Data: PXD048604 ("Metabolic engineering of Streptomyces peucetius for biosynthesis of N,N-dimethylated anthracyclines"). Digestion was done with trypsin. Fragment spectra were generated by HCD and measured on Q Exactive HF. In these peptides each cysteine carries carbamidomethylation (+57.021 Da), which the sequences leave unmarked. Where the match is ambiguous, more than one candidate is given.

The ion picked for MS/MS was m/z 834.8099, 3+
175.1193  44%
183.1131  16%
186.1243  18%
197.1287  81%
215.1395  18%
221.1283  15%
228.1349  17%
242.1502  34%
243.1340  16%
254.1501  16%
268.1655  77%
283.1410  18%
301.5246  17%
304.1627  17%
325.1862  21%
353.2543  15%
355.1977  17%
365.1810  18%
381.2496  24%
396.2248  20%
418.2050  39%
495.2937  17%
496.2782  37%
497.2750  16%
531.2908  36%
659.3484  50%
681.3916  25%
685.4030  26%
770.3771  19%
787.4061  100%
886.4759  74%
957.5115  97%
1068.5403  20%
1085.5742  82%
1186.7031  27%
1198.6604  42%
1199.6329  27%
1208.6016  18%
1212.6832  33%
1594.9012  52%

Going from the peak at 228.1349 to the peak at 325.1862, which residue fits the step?
A difference of 97.0513 is observed; it matches proline (P), residue mass 97.0528.

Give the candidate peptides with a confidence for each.
AGVPVAIDGKPVTVLQAVQQLNER
Probability: 99%

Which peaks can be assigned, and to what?
175.1193 (y1) | 186.1243 (GK internal) | 197.1287 (VP internal) | 228.1349 (b3) | 242.1502 (LQ internal) | 254.1501 (GVP internal) | 268.1655 (PVA internal) | 304.1627 (y2) | 325.1862 (b4) | 381.2496 (PVAI internal) | 418.2050 (y3) | 495.2937 (b6) | 496.2782 (PVAID internal) | 531.2908 (y4) | 659.3484 (y5) | 770.3771 (y6-NH3) | 787.4061 (y6) | 886.4759 (y7) | 957.5115 (y8) | 1068.5403 (y9-NH3) | 1085.5742 (y9) | 1198.6604 (y10) | 1594.9012 (y14)

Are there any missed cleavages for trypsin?
Zero missed sites.